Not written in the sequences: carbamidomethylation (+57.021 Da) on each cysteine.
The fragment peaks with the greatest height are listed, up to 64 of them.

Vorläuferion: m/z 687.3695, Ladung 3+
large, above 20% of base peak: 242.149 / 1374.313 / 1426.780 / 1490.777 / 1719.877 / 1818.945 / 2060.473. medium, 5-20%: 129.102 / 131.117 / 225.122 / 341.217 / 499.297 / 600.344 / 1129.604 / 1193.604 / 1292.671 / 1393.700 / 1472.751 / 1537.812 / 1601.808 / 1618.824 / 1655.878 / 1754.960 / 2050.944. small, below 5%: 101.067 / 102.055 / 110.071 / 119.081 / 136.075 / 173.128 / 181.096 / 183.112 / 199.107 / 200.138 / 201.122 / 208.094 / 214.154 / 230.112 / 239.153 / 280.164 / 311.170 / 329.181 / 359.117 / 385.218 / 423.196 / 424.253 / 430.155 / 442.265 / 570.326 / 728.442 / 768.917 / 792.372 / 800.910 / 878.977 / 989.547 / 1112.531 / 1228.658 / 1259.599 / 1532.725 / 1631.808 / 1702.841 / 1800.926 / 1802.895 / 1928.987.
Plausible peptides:
  LQVTQPTVGM[Oxidation]NFKTPRGAV, 99%
Modifications: oxidation on M10
Bond coverage: 10 of 18
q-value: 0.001
Source protein: Small ribosomal subunit protein eS17 (Rps17, P63276)
Organism: Mus musculus
Order not fixed by the main ion series: L1-Q2, P6-T7, G9-M10, N11-F12, P15-V19
Fragment matches: 499.297 y5; 600.344 y6; 728.442 y7; 989.547 y9; 1193.604 y11; 1292.671 y12; 1490.777 y14; 1618.824 y15; 1719.877 y16; 1818.945 y17; 242.149 b2; 341.217 b3; 442.265 b4; 570.326 b5; 385.218 y4-NH3; 1129.604 y11-CH4SO; 1426.780 y14-CH4SO; 1472.751 y14-H2O; 1601.808 y15-NH3; 800.910 y15-H2O++; 1655.878 y16-CH4SO; 1702.841 y16-NH3; 1800.926 y17-H2O; 1928.987 y18-H2O; 225.122 b2-NH3; 424.253 b4-H2O; 214.154 a2; 173.128 internal VT-CO; 181.096 internal PT-H2O; 183.112 internal VT-H2O; 199.107 internal PT; 201.122 internal VT; 230.112 internal TQ; 311.170 internal QVT-H2O; 329.181 internal QVT

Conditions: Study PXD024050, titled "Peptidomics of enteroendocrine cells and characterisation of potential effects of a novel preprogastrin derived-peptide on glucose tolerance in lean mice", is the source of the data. Species: Mus musculus. Measurement was carried out with no protease digestion. Spectrometer: Q Exactive.